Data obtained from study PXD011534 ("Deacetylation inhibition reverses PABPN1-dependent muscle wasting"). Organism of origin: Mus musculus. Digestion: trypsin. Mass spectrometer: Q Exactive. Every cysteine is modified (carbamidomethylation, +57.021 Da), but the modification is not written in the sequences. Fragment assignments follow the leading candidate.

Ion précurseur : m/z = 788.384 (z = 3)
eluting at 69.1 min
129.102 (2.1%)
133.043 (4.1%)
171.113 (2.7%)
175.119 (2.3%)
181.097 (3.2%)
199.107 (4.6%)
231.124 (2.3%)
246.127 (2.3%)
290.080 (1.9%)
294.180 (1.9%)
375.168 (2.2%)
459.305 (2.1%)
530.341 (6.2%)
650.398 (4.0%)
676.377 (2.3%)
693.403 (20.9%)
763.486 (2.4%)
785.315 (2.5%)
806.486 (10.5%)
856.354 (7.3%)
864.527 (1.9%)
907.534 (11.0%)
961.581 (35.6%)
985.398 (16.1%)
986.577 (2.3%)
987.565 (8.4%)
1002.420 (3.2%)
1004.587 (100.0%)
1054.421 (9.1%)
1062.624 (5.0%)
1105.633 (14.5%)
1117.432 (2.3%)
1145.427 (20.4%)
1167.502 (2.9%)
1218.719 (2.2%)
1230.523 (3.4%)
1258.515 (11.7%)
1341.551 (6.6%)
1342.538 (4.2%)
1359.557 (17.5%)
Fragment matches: 175.12 y1, 459.31 y3, 530.34 y4, 693.40 y5, 806.49 y6, 907.53 y7, 1004.59 y8, 1105.63 y9, 1218.72 y10, 785.32 b6, 856.35 b7, 985.40 b8, 1145.43 b9, 1258.52 b10, 1359.56 b11, 676.38 y5-17, 986.58 y8-18, 987.57 y8-17, 1341.55 b11-18, 1342.54 b11-17, 1117.43 a9, 1230.52 a10, 171.11 internal TP-28, 181.10 internal TP-18, 199.11 internal TP, 290.08 internal EC, 375.17 internal CLT, 133.04 immonium C(cam)
Top hit: KHNNCMAECLTPTIYAK[+43.0058]LR, probable, 90%
PTMs: carbamylation on K17 | Bond coverage: 12 of 18 | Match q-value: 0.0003 | Taxon: Mus musculus | Observed mass: 2362.130 Da | Order taken from the database: K1-M6, K17-L18